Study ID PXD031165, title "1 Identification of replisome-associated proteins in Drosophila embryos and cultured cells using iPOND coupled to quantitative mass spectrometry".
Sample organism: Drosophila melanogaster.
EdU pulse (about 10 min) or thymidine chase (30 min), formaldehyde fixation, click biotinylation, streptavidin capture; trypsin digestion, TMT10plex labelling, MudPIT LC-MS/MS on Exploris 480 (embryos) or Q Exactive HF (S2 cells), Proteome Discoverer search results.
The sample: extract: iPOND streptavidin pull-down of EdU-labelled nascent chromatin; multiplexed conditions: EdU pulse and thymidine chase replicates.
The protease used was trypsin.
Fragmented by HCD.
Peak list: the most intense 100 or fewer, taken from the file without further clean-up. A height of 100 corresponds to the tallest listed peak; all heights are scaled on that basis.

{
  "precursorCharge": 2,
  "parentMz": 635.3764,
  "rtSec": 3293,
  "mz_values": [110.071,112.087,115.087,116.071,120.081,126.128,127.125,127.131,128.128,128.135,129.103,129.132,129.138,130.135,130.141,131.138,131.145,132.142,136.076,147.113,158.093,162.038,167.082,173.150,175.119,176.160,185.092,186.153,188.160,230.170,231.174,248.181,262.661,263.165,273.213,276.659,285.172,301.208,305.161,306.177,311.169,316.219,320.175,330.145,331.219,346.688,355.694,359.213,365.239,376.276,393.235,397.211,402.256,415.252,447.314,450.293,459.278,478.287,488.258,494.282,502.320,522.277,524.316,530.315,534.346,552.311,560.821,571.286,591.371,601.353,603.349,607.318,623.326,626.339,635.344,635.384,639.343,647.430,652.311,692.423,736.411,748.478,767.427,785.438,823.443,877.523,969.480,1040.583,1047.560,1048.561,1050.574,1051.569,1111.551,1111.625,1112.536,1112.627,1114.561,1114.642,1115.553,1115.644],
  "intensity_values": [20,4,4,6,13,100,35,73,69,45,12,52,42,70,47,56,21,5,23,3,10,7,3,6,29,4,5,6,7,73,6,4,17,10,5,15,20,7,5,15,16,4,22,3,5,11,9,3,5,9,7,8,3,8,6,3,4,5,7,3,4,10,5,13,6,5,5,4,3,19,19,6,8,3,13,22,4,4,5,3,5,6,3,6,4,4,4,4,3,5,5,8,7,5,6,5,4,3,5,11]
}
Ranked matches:
1. [TMT6plex]-YETLSAK[TMT6plex] (very likely, 90%)
Mass error: +0.0 ppm | Intensity explained: 58%
Labelled peaks:
- tag reporter, 126.128
- tag reporter, 127.131
- intact tag, 230.170
- tag reporter, 130.135
- tag reporter, 128.128
- tag reporter, 131.138
- tag reporter, 129.132
- tag reporter, 130.141
- tag reporter, 128.135
- tag reporter, 129.138
- tag reporter, 127.125
- imm(Y), 136.076
- tag reporter, 131.145
- b2, 522.277
- y1, 376.276
- b3, 623.326
- b1, 393.235
- y2, 447.314
- intact tag isotope, 231.174
- y5, 748.478
- y3, 534.346
- a1, 365.239
- b4, 736.411
- tag reporter isotope, 132.142
- y6, 877.523
- b5, 823.443
- y4, 647.430
- a2, 494.282